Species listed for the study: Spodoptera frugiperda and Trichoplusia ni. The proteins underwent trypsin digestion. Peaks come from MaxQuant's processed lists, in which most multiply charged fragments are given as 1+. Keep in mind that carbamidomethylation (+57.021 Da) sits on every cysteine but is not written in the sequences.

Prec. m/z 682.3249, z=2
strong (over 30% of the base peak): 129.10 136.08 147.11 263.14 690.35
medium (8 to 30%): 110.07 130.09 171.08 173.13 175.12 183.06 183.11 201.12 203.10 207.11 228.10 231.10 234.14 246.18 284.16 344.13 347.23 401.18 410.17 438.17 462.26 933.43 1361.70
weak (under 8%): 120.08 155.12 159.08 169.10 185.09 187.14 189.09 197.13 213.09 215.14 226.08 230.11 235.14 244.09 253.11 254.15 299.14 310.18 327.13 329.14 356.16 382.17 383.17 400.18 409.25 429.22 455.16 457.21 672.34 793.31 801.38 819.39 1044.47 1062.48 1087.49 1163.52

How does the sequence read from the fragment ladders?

The precursor's neutral mass is 1362.635 Da, given m/z 682.3249 and charge 2+.

y series read C-terminus first; origin at water plus a proton (19.018):
y1 147.11: +128.09 = K
y2 234.14: +87.03 = S
y3 347.23: +113.09 = L/I
y4 462.26: +115.03 = D
y6 690.35: +228.09 = a gap that fits M + P, or N + N (order open)
y7 819.39: +129.04 = E
y8 933.43: +114.04 = N
y9 1062.48: +129.05 = E
y10 1163.52: +101.04 = T
MH+ minus the last y ion: 200.12 = a gap that fits L/I + S, or T + V (order open)

Reading, N- to C-terminus: <gap 200.12>TENE<gap 228.09>DLSK (unresolved stretches are given as masses). L = Leu or Ile.

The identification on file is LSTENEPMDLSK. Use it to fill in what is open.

The gap of 200.12 is LS, calculated 200.116.
The gap of 228.09 is PM, calculated 228.093.
Total: 1362.634 Da calculated, 1362.635 Da from the precursor.

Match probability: 99%
Labelled peaks: {"129.10": "y1-18", "130.09": "y1-17", "147.11": "y1", "173.13": "a2", "183.11": "b2-18", "201.12": "b2", "234.14": "y2", "284.16": "b3-18", "344.13": "int. PMD", "347.23": "y3", "457.21": "int. PMDL", "462.26": "y4", "672.34": "y6-18", "690.35": "y6", "801.38": "y7-18", "819.39": "y7", "933.43": "y8", "1044.47": "y9-18", "1062.48": "y9", "1163.52": "y10"}